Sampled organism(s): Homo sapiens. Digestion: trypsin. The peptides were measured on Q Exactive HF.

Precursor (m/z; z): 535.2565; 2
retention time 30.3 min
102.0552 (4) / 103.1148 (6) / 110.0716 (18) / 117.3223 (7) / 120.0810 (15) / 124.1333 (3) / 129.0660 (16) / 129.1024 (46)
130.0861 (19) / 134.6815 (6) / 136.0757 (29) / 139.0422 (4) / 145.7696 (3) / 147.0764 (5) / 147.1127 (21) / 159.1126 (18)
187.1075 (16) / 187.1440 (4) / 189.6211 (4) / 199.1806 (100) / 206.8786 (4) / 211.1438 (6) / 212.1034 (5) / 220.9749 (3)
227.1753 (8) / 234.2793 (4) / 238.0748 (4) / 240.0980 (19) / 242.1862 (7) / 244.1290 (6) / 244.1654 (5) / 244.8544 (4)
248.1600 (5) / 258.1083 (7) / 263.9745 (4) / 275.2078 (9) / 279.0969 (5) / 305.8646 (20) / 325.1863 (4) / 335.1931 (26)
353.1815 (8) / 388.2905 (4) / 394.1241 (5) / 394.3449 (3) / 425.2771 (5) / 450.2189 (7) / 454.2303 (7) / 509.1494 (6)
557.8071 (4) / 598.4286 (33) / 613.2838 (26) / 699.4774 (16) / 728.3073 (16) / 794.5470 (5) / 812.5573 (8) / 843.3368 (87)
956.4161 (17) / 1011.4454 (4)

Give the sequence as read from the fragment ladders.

The precursor m/z of 535.2565 at charge 2+ translates to a neutral mass of 1068.498 Da.

y ladder, starting at 19.018 for water plus a proton, read from the C-terminus:
y1 147.1127: +128.0949 = K
y2 248.1600: +101.0473 = T
y3 335.1931: +87.0331 = S
y4 450.2189: +115.0258 = D
y5 613.2838: +163.0649 = Y
y6 728.3073: +115.0235 = D
y7 843.3368: +115.0295 = D
y8 956.4161: +113.0793 = L/I
From: last y ion; to: whole peptide (MH+); difference: 113.09 = L/I

With a calculated mass of 1068.498 Da, LIDDYDSTK is the matched peptide. Telling L from I takes more than these masses.

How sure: 99%
What each peak is: a2 at 199.1806, y7 at 843.3368, y1-H2O at 129.1024, immonium Y at 136.0757, y3 at 335.1931, y5 at 613.2838, y1 at 147.1127, y1-NH3 at 130.0861, y8 at 956.4161, y6 at 728.3073, b2 at 227.1753, y4 at 450.2189, int. DDYD at 509.1494, y2 at 248.1600, int. DY at 279.0969, int. DDY at 394.1241